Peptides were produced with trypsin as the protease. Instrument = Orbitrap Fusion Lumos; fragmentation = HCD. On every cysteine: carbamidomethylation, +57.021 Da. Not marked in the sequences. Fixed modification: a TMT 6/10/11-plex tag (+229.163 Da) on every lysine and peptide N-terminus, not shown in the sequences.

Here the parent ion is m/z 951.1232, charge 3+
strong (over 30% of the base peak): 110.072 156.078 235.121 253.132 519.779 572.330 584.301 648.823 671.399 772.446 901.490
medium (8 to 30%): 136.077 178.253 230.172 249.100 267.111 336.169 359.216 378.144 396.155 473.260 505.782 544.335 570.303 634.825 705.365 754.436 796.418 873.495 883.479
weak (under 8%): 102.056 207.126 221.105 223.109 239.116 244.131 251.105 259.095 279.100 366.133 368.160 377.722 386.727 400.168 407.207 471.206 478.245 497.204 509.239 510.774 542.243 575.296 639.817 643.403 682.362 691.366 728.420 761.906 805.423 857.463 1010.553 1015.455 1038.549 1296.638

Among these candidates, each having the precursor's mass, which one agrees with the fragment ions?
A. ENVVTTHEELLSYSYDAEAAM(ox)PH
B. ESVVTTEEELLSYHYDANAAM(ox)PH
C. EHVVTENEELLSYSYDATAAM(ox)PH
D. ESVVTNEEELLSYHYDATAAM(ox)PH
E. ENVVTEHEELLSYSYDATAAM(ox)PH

E, which is ENVVTEHEELLSYSYDATAAM(ox)PH. Matched b and y ions stand at 16 for A, 6 for B, 14 for C, 6 for D and 19 for E.

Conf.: high
Peak identities: 102.056: Imm-E; 110.072: Imm-H; 136.077: Imm-Y; 156.078: y(1); 223.109: int. SY-CO; 230.172: intact tag; 235.121: y(2)-H2O; 239.116: int. EH-CO; 244.131: int. ATA; 249.100: int. EH-H2O; 251.105: int. SY; 253.132: y(2); 259.095: int. EE; 267.111: int. EH; 279.100: int. YD; 336.169: y(3)-CH4SO; 359.216: b(1); 366.133: int. SYD; 368.160: int. TEH; 378.144: int. EHE-H2O; 396.155: int. EHE; 400.168: y(3); 407.207: y(4)-CH4SO; 471.206: y(4); 473.260: b(2); 478.245: y(5)-CH4SO; 497.204: int. TEHE; 509.239: int. HEEL; 510.774: b(7)-H2O++; 519.779: b(7)++; 542.243: y(5); 544.335: a(3); 572.330: b(3); 575.296: b(8)-H2O++; 584.301: b(8)++; 639.817: b(9)-H2O++; 643.403: a(4); 648.823: b(9)++; 671.399: b(4); 705.365: b(10)++; 754.436: b(5)-H2O; 761.906: b(11)++; 772.446: b(5); 796.418: b(12)-H2O++; 805.423: b(12)++; 873.495: a(6); 883.479: b(6)-H2O; 901.490: b(6); 1010.553: a(7); 1015.455: y(10)-CH4SO; 1038.549: b(7); 1296.638: b(9)